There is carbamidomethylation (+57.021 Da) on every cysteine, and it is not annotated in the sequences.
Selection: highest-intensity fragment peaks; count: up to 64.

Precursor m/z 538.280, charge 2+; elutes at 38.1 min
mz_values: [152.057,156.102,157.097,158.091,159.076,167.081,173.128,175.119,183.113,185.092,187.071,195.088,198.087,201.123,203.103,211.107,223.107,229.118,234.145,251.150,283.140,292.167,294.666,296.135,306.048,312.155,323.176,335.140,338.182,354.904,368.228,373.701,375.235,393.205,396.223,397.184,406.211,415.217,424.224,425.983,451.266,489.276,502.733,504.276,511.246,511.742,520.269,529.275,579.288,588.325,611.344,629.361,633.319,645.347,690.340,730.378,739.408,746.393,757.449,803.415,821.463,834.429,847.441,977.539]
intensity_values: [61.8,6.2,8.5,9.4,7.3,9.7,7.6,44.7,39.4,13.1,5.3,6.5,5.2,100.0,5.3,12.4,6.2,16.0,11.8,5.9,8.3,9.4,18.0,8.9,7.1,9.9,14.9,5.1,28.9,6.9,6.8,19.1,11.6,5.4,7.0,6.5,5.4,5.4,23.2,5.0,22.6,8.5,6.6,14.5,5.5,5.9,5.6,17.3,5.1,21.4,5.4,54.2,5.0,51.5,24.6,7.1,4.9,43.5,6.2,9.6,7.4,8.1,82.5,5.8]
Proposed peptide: EVTTGHIYR (confidence 99%)
Mods: none; Formula: C47H74N14O15; Backbone bonds with an ion: 7 of 8; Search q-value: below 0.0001; Protein: TRAP transporter, DctM subunit, putative (SPO2571, Q5LQC1); Neutral mass: 1074.545 Da
Identified fragments: 158.091 (y1-17); 159.076 (int TG); 175.119 (y1); 185.092 (int TT-18); 195.088 (int GH); 201.123 (a2); 203.103 (int TT); 211.107 (b2-18); 229.118 (b2); 251.150 (int HI); 294.666 (y4^2); 296.135 (int TGH); 312.155 (b3-18); 323.176 (y5^2); 338.182 (y2); 373.701 (y6^2); 397.184 (int TTGH); 415.217 (y7-18^2); 424.224 (y7^2); 451.266 (y3); 529.275 (p-18^2); 588.325 (y4); 645.347 (y5); 746.393 (y6); 847.441 (y7)

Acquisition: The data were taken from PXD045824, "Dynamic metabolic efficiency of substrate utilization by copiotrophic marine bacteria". Species in the dataset: Alteromonas macleodii and Ruegeria pomeroyi DSS-3. Experimental condition: strain: DSS-3; material: cells; medium: glucose + acetate. Proteolytic enzyme: trypsin. The data come from Orbitrap Fusion.